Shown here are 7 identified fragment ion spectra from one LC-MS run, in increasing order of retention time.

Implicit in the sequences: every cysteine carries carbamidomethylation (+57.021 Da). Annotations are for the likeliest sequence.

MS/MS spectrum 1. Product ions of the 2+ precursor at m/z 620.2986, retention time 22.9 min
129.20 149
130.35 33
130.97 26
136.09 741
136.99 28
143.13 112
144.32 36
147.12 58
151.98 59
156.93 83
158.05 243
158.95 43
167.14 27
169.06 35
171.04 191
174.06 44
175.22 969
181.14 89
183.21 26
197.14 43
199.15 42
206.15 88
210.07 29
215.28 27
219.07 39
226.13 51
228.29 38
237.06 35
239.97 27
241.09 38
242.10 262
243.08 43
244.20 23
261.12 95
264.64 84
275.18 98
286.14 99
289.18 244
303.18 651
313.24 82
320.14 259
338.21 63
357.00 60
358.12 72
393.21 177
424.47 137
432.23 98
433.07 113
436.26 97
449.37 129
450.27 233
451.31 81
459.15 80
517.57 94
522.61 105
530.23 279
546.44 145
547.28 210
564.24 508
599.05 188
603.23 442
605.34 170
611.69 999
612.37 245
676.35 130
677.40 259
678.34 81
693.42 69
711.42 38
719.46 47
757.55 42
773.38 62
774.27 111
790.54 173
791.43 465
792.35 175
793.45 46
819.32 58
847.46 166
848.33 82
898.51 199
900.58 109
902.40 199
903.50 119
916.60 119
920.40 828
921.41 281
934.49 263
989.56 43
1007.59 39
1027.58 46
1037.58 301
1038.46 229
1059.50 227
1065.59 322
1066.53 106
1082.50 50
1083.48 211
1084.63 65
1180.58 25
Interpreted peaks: 175.22 (y1 +R), 393.21 (y3 +SM), 450.27 (y4 +G), 564.24 (y5 +N), 677.40 (y6 +L), 791.43 (y7 +N), 920.40 (y8 +E), 320.14 (b2 +YR), 449.37 (b3 +E), 676.35 (b5 +NL), 790.54 (b6 +N), 847.46 (b7 +G), 934.49 (b8 +S), 1065.59 (b9 +M), 158.05 (y1-NH3), 289.18 (y2-NH3), 547.28 (y5-NH3), 902.40 (y8-H2O), 1059.50 (y9-NH3), 303.18 (b2-NH3), 916.60 (b8-H2O), 432.23 (b3-NH3 or y4-H2O), 546.44 (b4-NH3 or y5-H2O), 611.69 (p-H2O++), 451.31 (y4 isotope), 678.34 (y6 isotope), 792.35 (y7 isotope), 848.33 (b7 isotope), 903.50 (y8-H2O isotope), 921.41 (y8 isotope), 1066.53 (b9 isotope)
Best candidate: YRENLNGSMR
Match confidence: very high, 99%
Also possible: none

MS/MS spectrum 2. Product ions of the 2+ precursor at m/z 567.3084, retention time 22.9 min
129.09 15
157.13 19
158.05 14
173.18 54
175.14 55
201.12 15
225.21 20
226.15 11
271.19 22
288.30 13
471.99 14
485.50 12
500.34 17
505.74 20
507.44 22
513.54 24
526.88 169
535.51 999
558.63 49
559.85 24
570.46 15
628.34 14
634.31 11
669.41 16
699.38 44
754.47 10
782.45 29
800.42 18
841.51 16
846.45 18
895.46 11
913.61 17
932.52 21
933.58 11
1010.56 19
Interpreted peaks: 175.14 (y1 +R), 699.38 (b7), 271.19 (y2-NH3)
Best candidate: RITEGAAM[Oxidation]IR
Match confidence: high, 90%
Also possible: none

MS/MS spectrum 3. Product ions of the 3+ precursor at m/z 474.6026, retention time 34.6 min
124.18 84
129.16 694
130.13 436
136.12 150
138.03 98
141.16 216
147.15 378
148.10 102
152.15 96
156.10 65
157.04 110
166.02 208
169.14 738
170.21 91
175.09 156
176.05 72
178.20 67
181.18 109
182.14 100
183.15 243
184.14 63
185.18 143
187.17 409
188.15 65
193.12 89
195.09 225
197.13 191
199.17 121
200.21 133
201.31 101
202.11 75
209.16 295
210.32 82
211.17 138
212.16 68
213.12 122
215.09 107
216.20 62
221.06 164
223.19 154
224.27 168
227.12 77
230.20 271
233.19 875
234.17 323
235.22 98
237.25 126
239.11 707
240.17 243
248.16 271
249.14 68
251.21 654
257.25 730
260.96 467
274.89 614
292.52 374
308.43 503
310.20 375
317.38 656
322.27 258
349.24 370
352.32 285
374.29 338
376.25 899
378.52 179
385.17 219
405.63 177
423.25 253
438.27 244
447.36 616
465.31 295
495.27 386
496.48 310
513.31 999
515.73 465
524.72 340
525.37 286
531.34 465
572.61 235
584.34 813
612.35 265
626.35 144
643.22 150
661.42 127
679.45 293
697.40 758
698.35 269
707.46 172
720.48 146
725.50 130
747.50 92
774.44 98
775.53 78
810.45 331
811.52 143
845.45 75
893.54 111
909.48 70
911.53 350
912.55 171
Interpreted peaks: 147.15 (y1 +K), 376.25 (y3 +TQ), 513.31 (y4 +H), 584.34 (y5 +A), 697.40 (y6 +L), 349.24 (y6++), 810.45 (y7 +I), 911.53 (y8 +T), 524.72 (y9++ +H), 374.29 (b3 +M[Oxidation]LL), 612.35 (b5 +HT), 725.50 (b6 +I), 909.48 (b8 +LA), 129.16 (y1-H2O), 233.19 (a2), 257.25 (y4++ or y2-H2O), 698.35 (y6 isotope), 811.52 (y7 isotope), 912.55 (y8 isotope)
Best candidate: M[Oxidation]LLHTILAHTQK
Match confidence: very high, 99%
Also possible: none

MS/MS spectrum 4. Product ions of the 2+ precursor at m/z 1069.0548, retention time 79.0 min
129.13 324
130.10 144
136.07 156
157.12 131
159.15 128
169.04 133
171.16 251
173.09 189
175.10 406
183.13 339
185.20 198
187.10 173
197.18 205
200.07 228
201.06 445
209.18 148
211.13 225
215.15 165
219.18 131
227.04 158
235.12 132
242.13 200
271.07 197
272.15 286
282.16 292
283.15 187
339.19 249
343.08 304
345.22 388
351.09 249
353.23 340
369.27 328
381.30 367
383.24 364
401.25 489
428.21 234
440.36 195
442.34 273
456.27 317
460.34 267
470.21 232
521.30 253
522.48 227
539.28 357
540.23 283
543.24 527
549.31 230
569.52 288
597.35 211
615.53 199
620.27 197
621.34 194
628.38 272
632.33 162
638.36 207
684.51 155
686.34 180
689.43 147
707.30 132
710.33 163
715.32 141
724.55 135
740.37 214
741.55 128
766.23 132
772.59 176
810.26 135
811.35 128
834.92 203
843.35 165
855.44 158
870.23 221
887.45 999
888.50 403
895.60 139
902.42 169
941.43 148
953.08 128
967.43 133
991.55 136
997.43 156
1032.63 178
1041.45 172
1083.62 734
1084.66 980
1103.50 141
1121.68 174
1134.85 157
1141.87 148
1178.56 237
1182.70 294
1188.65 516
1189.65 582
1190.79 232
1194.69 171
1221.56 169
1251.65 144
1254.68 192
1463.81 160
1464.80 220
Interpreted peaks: 345.22 (y3 +PTK), 460.34 (y4 +D), 632.33 (y6 +GD), 689.43 (y7 +G), 887.45 (y9 +PT), 1083.62 (y11 +PV), 1182.70 (y12 +V), 1463.81 (y15 +PIA), 201.06 (b2 +SI), 272.15 (b3 +A), 401.25 (b4 +E), 129.13 (y1-H2O), 183.13 (b2-H2O), 383.24 (b4-H2O), 470.21 (b5-H2O), 173.09 (a2), 888.50 (y9 isotope)
Best candidate: SIAESSVPIAVPVPTGGDDPTK
Match confidence: very high, 99%
Also possible: none

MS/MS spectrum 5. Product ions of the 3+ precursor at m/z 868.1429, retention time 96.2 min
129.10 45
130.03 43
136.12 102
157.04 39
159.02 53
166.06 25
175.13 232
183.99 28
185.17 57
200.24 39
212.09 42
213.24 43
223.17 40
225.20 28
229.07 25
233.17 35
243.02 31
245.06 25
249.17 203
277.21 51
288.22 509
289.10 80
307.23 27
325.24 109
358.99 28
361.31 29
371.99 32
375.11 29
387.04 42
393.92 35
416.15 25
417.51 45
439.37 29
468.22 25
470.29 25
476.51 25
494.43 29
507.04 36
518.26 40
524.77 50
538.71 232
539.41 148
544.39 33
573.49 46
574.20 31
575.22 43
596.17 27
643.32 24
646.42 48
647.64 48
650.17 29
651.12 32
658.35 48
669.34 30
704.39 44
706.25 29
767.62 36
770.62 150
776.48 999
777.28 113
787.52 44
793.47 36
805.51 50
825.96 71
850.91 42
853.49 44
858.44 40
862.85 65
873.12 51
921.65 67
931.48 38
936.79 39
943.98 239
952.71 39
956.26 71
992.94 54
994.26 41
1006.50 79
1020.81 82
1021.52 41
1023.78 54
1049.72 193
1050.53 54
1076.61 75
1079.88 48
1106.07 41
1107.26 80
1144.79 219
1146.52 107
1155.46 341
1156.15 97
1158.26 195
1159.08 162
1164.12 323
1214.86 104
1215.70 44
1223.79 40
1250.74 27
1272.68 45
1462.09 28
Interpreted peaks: 175.13 (y1 +R), 288.22 (y2 +I), 658.35 (y5 +IQE), 805.51 (y6 +F), 1076.61 (y8 +RD), 538.71 (y8++), 1164.12 (y19++), 776.48 (y19+++), 277.21 (b2 +YI), 1158.26 (b19++), 1214.86 (b20++ +I), 787.52 (y6-H2O), 470.29 (b4-H2O), 1020.81 (b17-H2O++), 249.17 (a2), 136.12 (imm. Y)
Best candidate: YIPNLVPRPFTLDRDFIQEIR
Match confidence: very high, 99%
Also possible: none

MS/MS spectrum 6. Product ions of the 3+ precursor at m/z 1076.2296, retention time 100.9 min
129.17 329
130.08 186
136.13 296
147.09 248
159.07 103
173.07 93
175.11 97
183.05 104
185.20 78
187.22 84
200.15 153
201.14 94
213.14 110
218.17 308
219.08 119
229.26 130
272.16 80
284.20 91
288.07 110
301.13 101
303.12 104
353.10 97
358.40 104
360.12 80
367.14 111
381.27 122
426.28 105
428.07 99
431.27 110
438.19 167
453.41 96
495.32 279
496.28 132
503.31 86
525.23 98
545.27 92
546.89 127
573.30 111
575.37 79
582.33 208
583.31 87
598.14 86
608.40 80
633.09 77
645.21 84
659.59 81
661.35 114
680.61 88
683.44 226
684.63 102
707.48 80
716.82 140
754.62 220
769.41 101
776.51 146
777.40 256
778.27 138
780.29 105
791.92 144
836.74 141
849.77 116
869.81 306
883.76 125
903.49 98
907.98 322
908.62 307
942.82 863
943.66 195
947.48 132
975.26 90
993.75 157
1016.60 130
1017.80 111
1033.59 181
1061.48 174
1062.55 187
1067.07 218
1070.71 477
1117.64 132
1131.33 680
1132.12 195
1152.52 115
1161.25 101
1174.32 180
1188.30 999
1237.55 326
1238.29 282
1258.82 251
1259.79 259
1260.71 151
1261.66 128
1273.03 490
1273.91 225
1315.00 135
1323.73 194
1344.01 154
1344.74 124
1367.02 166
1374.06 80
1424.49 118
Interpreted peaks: 147.09 (y1 +K), 218.17 (y2 +A), 381.27 (y3 +Y), 438.19 (y4 +G), 495.32 (y5 +G), 582.33 (y6 +S), 683.44 (y7 +T), 869.81 (y24+++), 907.98 (y25+++ +D), 777.40 (b6), 659.59 (b11++), 836.74 (b14++ +VVR), 942.82 (b16++ +PD), 1131.33 (b19++ +TYL), 1237.55 (b21++ +LV), 1273.03 (b22++ +A), 1367.02 (b24++ +TS), 129.17 (y1-H2O), 1062.55 (a9 or y11-NH3), 136.13 (imm. Y), 583.31 (y6 isotope), 684.63 (y7 isotope), 778.27 (b6 isotope)
Best candidate: FNEDDRLLSLNVVRPDTYLLVATSGGYAK
Match confidence: very high, 99%
Also possible: none

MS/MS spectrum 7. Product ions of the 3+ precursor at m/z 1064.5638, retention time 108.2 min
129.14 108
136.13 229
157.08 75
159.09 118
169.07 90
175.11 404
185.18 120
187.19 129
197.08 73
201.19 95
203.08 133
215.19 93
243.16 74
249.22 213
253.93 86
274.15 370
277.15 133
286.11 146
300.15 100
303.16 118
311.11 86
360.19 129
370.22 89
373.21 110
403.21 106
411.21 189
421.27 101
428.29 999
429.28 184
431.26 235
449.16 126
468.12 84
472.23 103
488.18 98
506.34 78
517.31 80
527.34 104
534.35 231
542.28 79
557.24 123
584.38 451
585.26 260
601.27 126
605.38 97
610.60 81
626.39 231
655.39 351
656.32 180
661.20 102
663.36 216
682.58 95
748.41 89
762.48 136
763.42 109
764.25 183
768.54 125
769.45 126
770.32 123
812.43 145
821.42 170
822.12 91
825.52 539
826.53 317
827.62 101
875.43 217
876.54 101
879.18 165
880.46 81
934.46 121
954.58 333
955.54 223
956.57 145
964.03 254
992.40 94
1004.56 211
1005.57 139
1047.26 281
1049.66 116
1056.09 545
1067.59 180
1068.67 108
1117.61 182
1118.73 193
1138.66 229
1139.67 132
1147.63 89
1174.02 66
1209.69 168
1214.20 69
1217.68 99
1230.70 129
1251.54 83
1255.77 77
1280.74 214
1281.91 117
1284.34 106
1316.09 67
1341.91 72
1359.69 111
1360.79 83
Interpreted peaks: 175.11 (y1 +R), 274.15 (y2 +V), 428.29 (y4 +PG), 527.34 (y5 +V), 584.38 (y6 +G), 655.39 (y7 +A), 768.54 (y8 +L), 825.52 (y9 +G), 954.58 (y10 +E), 1067.59 (y11 +L), 1138.66 (y12 +A), 1209.69 (y13 +A), 605.38 (y13++), 1280.74 (y14 +A), 1316.09 (y27++), 277.15 (b2 +YL), 449.16 (b4 +TA), 934.46 (b9), 517.31 (b10++ +V), 157.08 (y1-H2O), 411.21 (y4-NH3), 1049.66 (y11-H2O), 360.19 (b3-H2O), 431.26 (b4-H2O), 748.41 (b7-H2O), 249.22 (a2), 421.27 (a4), 534.35 (a5 or y11++), 136.13 (imm. Y), 429.28 (y4 isotope), 656.32 (y7 isotope), 826.53 (y9 isotope), 955.54 (y10 isotope), 1068.67 (y11 isotope), 1139.67 (y12 isotope), 1281.91 (y14 isotope)
Best candidate: YLTALGM[Oxidation]PAVEAHEAELVAAALEGLAGVPGVR
Match confidence: very high, 99%
Also possible: none

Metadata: Sample species: Mycolicibacterium smegmatis. Experimental condition: material: whole cells; medium: Middlebrook 7H9; time: mid-exponential phase (OD600 0.8); genotype: wild type. Peptides were generated by digestion with trypsin. Instrument | Orbitrap Fusion. Fragment m/z values are accurate only to about 0.5.